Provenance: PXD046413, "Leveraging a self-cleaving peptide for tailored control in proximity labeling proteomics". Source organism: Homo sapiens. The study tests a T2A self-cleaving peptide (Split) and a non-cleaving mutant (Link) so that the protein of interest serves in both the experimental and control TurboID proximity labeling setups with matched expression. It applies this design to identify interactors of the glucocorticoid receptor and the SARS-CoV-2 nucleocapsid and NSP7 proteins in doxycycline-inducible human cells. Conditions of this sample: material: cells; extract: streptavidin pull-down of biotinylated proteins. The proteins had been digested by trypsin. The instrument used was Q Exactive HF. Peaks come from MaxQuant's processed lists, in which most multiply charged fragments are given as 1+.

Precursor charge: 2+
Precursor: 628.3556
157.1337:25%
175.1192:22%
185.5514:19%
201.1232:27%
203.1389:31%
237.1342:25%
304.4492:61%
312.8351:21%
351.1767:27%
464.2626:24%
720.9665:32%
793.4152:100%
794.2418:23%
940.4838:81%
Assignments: y2 at 203.1389, b2 at 237.1342, b3 at 351.1767, b4 at 464.2626, b7 at 793.4152, b8 at 940.4838
Peptide candidates:
#1 VHNLITDFLAL [very high]
Calculated mass: 1254.6972 Da | Intensity explained: 55% | From protein: Nuclear pore complex protein Nup205 (NUP205, Q92621) | Protein positions: 392-402 | Measured neutral mass: 1254.697 Da | Specificity: one end was not made by the enzyme | Order not fixed by the main ion series: V1-H2, I5-D7, A10-L11